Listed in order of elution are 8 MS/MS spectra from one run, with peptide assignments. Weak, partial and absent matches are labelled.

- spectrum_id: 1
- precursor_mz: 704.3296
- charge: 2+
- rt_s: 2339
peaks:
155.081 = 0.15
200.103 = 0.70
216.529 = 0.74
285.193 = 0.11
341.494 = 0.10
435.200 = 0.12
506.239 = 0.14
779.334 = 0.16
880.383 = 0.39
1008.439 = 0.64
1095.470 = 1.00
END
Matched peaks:
- 435.200: y3 +EMR
- 506.239: y4 +A
- 200.103: b2 +QA
Putative peptide: QADMDALRAEMR via the M+1 peak (prob. 0.50)

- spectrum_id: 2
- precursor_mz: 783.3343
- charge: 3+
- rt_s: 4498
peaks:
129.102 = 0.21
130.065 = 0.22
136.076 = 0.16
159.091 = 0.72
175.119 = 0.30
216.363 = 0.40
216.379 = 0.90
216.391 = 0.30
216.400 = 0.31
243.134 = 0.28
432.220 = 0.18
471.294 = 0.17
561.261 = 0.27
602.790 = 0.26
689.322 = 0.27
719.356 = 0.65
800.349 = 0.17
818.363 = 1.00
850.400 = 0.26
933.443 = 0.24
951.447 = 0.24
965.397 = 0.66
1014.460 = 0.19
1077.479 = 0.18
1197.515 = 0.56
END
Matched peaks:
- 175.119: y1 +R
- 432.220: y3 +QE
- 561.261: y4 +E
- 689.322: y5 +Q
- 818.363: y6 +E
- 965.397: y7 +M[Oxidation]
- 850.400: b9
- 951.447: b10 +T
- 1197.515: b12 +MD
- 800.349: y6-18
- 933.443: b10-18
- 159.091: Imm-W
Putative peptide: IGEVHDGAATMDWM[Oxidation]EQEQER (prob. 0.80)

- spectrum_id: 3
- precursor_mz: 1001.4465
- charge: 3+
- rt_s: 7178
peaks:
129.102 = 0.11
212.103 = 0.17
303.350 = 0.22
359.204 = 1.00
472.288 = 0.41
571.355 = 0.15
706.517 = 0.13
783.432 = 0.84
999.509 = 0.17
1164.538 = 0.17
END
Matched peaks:
- 359.204: y3 +PSR
- 472.288: y4 +L
- 571.355: y5 +V
- 783.432: y7 +PD
- 999.509: y9 +SE
- 1164.538: b10
- 212.103: int. PN
Putative peptide: DLEKDTVDFTPNYDDSM[Oxidation]SEPDVLPSR via the M+1 peak (prob. 0.55)

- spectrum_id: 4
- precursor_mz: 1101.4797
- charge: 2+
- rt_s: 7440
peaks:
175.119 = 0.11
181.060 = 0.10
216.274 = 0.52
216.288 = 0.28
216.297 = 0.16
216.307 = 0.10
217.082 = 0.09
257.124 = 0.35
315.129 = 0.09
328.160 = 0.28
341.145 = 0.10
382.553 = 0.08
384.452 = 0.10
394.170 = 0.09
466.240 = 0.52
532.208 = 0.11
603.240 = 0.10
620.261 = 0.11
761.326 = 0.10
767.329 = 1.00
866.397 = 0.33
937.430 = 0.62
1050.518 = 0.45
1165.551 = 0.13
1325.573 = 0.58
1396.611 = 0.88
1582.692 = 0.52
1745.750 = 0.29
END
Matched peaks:
- 175.119: y1 +R
- 466.240: y3 +QY
- 767.329: y6 +EDG
- 1325.573: y12
- 1396.611: y13 +A
- 1582.692: y14 +W
- 1745.750: y15 +Y
- 257.124: b3 +AAN
- 328.160: b4 +A
- 620.261: b6 +EY
- 603.240: b6-17
- 315.129: int. NAE
Putative peptide: AANAEYWACDIAVGEDGQYR (prob. 0.70); AANAEYWACDIAGVEDGQYR (prob. 0.15)
The peaks leave doubt about the order of one residue pair.

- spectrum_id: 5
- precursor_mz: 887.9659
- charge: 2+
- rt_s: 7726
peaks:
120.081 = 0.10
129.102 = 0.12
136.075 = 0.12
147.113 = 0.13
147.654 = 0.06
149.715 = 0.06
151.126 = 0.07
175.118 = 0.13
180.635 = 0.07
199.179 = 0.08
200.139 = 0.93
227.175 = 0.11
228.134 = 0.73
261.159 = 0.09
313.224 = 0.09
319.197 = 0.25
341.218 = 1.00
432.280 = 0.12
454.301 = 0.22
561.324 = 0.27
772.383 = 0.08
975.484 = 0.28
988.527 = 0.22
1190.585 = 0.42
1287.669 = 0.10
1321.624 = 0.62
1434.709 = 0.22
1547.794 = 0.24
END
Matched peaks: -
Putative peptide: no reliable match

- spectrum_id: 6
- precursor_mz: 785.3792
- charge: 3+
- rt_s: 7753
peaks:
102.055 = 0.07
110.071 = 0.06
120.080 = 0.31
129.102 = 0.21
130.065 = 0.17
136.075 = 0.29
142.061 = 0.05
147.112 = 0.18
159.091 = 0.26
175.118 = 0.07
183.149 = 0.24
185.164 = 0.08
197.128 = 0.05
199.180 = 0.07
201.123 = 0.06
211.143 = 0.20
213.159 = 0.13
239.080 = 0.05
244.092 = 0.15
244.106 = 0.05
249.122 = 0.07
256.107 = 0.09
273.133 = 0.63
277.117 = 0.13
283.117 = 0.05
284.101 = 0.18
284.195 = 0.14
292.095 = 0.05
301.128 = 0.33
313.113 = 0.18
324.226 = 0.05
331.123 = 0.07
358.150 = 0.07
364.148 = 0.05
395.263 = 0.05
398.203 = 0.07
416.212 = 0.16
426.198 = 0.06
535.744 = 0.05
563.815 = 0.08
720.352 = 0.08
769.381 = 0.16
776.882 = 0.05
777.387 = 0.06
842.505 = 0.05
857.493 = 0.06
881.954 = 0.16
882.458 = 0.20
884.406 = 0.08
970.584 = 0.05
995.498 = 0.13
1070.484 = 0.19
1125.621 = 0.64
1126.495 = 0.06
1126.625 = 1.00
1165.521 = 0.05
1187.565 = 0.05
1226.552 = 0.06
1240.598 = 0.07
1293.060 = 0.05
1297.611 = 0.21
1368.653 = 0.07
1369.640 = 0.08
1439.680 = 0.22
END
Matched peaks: -
Putative peptide: unidentified

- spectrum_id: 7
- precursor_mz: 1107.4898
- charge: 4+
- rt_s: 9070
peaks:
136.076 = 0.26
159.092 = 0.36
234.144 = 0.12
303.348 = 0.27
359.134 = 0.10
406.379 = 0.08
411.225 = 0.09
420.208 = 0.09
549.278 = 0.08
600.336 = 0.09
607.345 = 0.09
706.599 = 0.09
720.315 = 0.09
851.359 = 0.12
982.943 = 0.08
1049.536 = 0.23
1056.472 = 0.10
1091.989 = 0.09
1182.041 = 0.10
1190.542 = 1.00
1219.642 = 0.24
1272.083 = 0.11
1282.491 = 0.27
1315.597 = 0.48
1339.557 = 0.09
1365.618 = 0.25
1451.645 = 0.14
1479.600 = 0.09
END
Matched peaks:
- 234.144: y2 +SK
- 420.208: y4 +AD
- 1190.542: y22(2+)
- 1272.083: y23(2+) +Y
- 1315.597: y24(2+) +S
- 720.315: b7
- 851.359: b8 +M
- 1339.557: b12
- 1182.041: y22-17(2+)
- 359.134: int. WGD
- 136.076: Imm-Y
- 159.092: Imm-W
Putative peptide: LDDTAGFMMVEEWGDVSYPTAFGMEDKSPEEEAVELADSK via the M+1 peak (prob. 0.40); LDDTAGFMM[Oxidation]VDQWGDVSYPTAFGMEDKSPEEEAVELADSK (prob. 0.15)
The evidence is split between these peptides.

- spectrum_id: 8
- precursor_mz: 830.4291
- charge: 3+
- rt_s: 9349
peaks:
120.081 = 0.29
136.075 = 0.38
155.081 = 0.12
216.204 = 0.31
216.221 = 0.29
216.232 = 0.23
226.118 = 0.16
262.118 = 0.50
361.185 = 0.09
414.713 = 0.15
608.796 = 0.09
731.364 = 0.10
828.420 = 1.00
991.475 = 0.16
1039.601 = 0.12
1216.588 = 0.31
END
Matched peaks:
- 731.364: y7
- 828.420: y8 +P
- 414.713: y8(2+)
- 991.475: y9 +Y
- 1216.588: y12 +PGA
- 608.796: y12(2+)
- 262.118: b2 +FN
- 1039.601: b9-18
- 155.081: int. PG
- 226.118: int. PGA
- 120.081: Imm-F
- 136.075: Imm-Y
Putative peptide: FNLPLLM[Oxidation]LVDTPGAYPGIGAEER (prob. 0.55); FNIPVLM[Oxidation]LIDTPGAYPGLGAEER (prob. 0.05)
The evidence is split between these peptides.

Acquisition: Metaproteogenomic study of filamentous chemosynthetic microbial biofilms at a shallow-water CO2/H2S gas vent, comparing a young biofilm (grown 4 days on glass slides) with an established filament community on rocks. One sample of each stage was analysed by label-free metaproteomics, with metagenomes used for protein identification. Protease for the digest: trypsin.